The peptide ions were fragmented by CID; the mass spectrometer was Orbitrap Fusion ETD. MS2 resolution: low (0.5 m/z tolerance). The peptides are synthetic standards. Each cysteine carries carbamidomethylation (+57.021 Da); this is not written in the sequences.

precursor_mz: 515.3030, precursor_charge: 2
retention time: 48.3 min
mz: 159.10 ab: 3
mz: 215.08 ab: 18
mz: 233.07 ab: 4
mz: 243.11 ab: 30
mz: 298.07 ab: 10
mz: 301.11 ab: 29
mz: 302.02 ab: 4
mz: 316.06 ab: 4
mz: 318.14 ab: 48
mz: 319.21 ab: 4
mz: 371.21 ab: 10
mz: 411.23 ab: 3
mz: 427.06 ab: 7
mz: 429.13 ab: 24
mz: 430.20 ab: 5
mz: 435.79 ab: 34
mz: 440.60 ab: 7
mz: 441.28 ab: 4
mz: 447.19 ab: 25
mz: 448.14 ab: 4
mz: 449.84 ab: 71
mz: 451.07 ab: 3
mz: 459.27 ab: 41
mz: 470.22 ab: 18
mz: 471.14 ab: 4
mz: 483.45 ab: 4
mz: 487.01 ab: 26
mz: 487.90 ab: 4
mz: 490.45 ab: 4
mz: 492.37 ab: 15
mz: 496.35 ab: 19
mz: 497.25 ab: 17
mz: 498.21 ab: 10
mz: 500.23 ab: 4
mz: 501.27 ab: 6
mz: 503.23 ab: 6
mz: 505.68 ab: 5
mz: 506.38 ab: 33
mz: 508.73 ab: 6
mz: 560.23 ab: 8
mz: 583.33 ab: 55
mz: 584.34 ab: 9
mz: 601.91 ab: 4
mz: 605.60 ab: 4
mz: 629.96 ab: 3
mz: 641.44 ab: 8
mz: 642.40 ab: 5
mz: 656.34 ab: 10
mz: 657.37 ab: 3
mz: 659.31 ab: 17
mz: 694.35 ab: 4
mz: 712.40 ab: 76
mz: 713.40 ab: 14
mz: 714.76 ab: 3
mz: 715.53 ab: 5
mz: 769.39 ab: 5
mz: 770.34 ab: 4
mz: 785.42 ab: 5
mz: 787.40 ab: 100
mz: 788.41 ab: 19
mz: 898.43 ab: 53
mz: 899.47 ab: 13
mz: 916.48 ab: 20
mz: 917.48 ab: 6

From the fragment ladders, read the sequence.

Precursor m/z 515.3030 at 2+ works out to 1028.591 Da neutral mass.

y ions, from the C-terminus, starting at water plus a proton (19.018):
y2 318.14: +299.12 = tentatively L/I + W, order unknown
y3 447.19: +129.05 = E
y4 560.23: +113.04 = L/I
y5 659.31: +99.08 = V
y6 787.40: +128.09 = K/Q
y7 916.48: +129.08 = E
The whole peptide (MH+) lies 113.12 above the last y ion, matching L/I

Here is the b series, read from the N-terminus and starting from a proton (1.007):
b2 243.11: +242.10 = tentatively E + L/I, or K/Q + N, order unknown
b3 371.21: +128.10 = K/Q
b4 470.22: +99.01 = V
b5 583.33: +113.11 = L/I
b6 712.40: +129.07 = E
b7 898.43: +186.03 = W
From the last b ion to the whole peptide (MH+ - H2O): 113.16 = L/I

Peptide matched to the spectrum: IEKVLEWL, computed mass 1028.591 Da. The mass differences alone cannot distinguish L from I or K from Q.

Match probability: 99%
Fragment ions: 159.10 is imm W, 215.08 is a2, 243.11 is b2, 301.11 is y2-NH3, 318.14 is y2, 371.21 is b3, 429.13 is y3-H2O, 447.19 is y3, 448.14 is y3 M+1, 449.84 is b7^2 or y7-H2O^2, 470.22 is b4, 471.14 is b4 M+1, 506.38 is parent-H2O^2, 560.23 is y4, 583.33 is b5, 584.34 is b5 M+1, 659.31 is y5, 694.35 is b6-H2O, 712.40 is b6, 713.40 is b6 M+1, 769.39 is y6-H2O, 787.40 is y6, 788.41 is y6 M+1, 898.43 is b7, 916.48 is y7, 917.48 is y7 M+1